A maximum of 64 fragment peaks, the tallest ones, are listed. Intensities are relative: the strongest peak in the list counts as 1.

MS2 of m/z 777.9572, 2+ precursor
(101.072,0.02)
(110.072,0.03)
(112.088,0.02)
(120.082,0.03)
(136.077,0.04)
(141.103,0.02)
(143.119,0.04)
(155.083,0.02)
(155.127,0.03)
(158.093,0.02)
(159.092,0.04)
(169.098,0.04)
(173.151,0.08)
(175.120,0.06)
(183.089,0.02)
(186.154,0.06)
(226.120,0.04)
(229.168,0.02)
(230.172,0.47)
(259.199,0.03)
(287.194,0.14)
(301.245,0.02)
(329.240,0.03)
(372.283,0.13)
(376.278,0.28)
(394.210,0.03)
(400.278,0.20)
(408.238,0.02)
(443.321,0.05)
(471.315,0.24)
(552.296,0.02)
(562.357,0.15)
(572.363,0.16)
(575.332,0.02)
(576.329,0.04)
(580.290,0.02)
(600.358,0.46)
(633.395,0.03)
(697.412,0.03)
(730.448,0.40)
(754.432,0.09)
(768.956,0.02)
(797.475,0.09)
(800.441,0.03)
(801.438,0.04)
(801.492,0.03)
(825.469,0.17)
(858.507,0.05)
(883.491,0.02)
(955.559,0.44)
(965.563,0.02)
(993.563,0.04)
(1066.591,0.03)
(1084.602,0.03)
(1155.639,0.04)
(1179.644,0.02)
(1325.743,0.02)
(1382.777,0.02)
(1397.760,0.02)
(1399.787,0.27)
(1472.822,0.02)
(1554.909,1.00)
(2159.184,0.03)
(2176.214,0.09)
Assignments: 376.278: y1; 562.357: y2; 633.395: y3; 730.448: y4; 801.492: y5; 858.507: y6; 955.559: y7; 1084.602: y8; 1155.639: y9; 287.194: b1; 400.278: b2; 471.315: b3; 600.358: b4; 697.412: b5; 754.432: b6; 825.469: b7; 993.563: b9; 1179.644: b10; 1066.591: y8-H2O; 259.199: a1; 372.283: a2; 443.321: a3; 572.363: a4; 797.475: a7; 965.563: a9; 768.956: precursor-H2O++; 1554.909: precursor; 141.103: int AP-CO; 155.083: int PG; 169.098: int AP; 226.120: int PGA; 394.210: int PGAPA; 580.290: int PGAPAW; 159.092: imm(W); 230.172: intact tag
Putative peptide: [+229.1629]-GLAEPGAPAWK[+229.1629], high
Modified residues: a TMT 6/10/11-plex tag on the N-terminus and a TMT 6/10/11-plex tag on K11
Elemental formula: C67[13C]8H117N15[15N]2O18
Calculated mass: 1553.8972 Da
Matched intensity: 81%
Backbone bonds with an ion: 10 of 10
Protein match: DctP family TRAP transporter solute-binding subunit (H16_A1328, Q0KC03)
Position in protein: 282-292
Taxon: Cupriavidus necator
Observed mass: 1553.900 Da
Residues the ladder does not order: none

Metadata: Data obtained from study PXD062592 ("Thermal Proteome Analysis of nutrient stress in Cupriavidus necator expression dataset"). Derived from Cupriavidus necator H16. Recorded for this sample: strain: H16; material: cells. Enzymatic digestion was performed using trypsin. Measured on Q Exactive. Note that fragments of known charge are reported as if singly charged.